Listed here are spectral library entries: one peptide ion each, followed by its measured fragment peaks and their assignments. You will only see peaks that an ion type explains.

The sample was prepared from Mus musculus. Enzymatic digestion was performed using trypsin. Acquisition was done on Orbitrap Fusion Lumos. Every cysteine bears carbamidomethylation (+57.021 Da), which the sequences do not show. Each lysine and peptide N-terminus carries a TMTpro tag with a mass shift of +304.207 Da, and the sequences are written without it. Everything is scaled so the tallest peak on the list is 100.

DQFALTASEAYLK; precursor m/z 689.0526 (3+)
	"120.080","29" = F immonium
	"136.075","21" = Y immonium
	"288.118","3" = internal ASE
	"305.214","24" = intact tag
	"420.240","7" = b1
	"451.319","100" = y1
	"548.300","18" = b2
	"564.403","28" = y2
	"667.372","4" = a3
	"695.367","22" = b3
	"727.467","12" = y3
	"738.410","3" = a4
	"766.405","62" = b4
	"798.504","7" = y4
	"879.488","21" = b5
	"962.525","5" = b6-H2O
	"980.538","4" = b6
Confidence: very strong, 99%

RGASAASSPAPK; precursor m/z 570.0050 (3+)
	"141.102","14" = internal PA-CO
	"157.097","3" = internal SP-CO
	"169.097","9" = internal PA
	"185.091","4" = internal SP
	"256.129","3" = internal SPA
	"274.690","39" = y2++
	"305.214","16" = intact tag
	"374.225","11" = b5++
	"409.743","9" = b6++
	"444.254","5" = b7-H2O++
	"451.319","48" = y1
	"453.260","20" = b7++
	"461.314","4" = b1
	"487.770","21" = b8-H2O++
	"496.775","23" = b8++
	"536.296","7" = b9-H2O++
	"545.302","5" = b9++
	"548.372","100" = y2
	"572.346","3" = b3-NH3
	"619.409","12" = y3
	"659.379","7" = b4-NH3
	"716.462","13" = y4
	"719.448","4" = a5
	"730.416","8" = b5-NH3
	"747.443","4" = b5
	"790.484","9" = a6
	"801.453","6" = b6-NH3
	"818.480","7" = b6
	"877.516","14" = a7
	"887.501","5" = b7-H2O
	"888.486","4" = b7-NH3
	"905.511","9" = b7
	"964.547","44" = a8
	"974.530","12" = b8-H2O
	"975.514","11" = b8-NH3
	"992.543","18" = b8
	"1089.593","3" = b9
	"1132.637","51" = a10
	"1160.633","14" = b10
	"1707.998","4" = precursor
Confidence: very strong, 99%

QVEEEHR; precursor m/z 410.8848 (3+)
	"110.071","70" = H immonium
	"112.087","7" = R-NH3 immonium
	"156.592","5" = y2++
	"158.092","15" = y1-NH3
	"175.119","64" = y1
	"212.108","3" = y3-H2O++
	"249.098","9" = internal EH-H2O
	"267.108","6" = internal EH
	"295.151","7" = y2-NH3
	"305.214","72" = intact tag
	"312.177","41" = y2
	"405.278","43" = a1
	"433.272","100" = b1
	"441.220","13" = y3
	"504.346","8" = a2
	"515.314","6" = b2-NH3
	"532.341","16" = b2
	"552.252","9" = y4-H2O
	"570.262","26" = y4
	"661.385","5" = b3
	"681.293","14" = y5-H2O
	"699.304","21" = y5
	"798.372","6" = y6
Confidence: very strong, 99%

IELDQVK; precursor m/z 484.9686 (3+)
	"201.123","2" = internal LD-CO
	"229.118","6" = internal LD
	"244.092","5" = internal DQ
	"305.214","21" = intact tag
	"390.303","13" = a1
	"418.298","45" = b1
	"451.320","100" = y1
	"519.346","6" = a2
	"547.341","70" = b2
	"550.388","23" = y2
	"632.429","4" = a3
	"642.414","2" = b3-H2O
	"660.422","26" = b3
	"678.447","2" = y3
	"757.440","1" = b4-H2O
	"775.451","29" = b4
	"875.515","3" = a5
	"903.509","8" = b5
Confidence: very strong, 99%

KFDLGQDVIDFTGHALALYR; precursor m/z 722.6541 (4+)
	"110.071","39" = H immonium
	"112.087","5" = R-NH3 immonium
	"120.081","43" = F immonium
	"136.076","81" = Y immonium
	"158.092","29" = y1-NH3
	"167.093","4" = internal GH-CO
	"175.119","86" = y1
	"185.128","7" = internal AL
	"195.087","7" = internal GH
	"201.123","7" = internal DL-CO
	"209.103","4" = internal HA
	"229.118","5" = internal DL
	"244.092","5" = internal QD
	"256.165","6" = internal ALA
	"266.125","6" = internal GHA
	"301.114","6" = internal GQD
	"305.214","21" = intact tag
	"321.156","12" = y2-NH3
	"451.266","6" = y3
	"522.303","15" = y4
	"635.388","27" = y5
	"706.424","29" = y6
	"737.516","8" = b1
	"843.484","23" = y7
	"900.504","31" = y8
	"999.611","65" = b3
	"1001.551","26" = y9
	"1112.696","30" = b4
	"1148.618","20" = y10
	"1169.717","22" = b5
	"1263.643","23" = y11
	"1297.776","11" = b6
	"1376.729","11" = y12
	"1412.803","100" = b7
	"1511.872","18" = b8
	"1739.981","17" = b10
Confidence: very strong, 99%

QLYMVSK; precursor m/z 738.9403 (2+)
	"136.075","44" = Y immonium
	"305.214","100" = intact tag
	"405.277","13" = a1
	"433.272","85" = b1
	"451.319","75" = y1
	"518.360","8" = a2
	"538.351","22" = y2
	"546.356","36" = b2
	"637.421","7" = y3
	"681.424","11" = a3
	"709.419","32" = b3
	"768.459","14" = y4
	"840.459","30" = b4
	"931.522","12" = y5
	"939.528","11" = b5
Confidence: very strong, 99%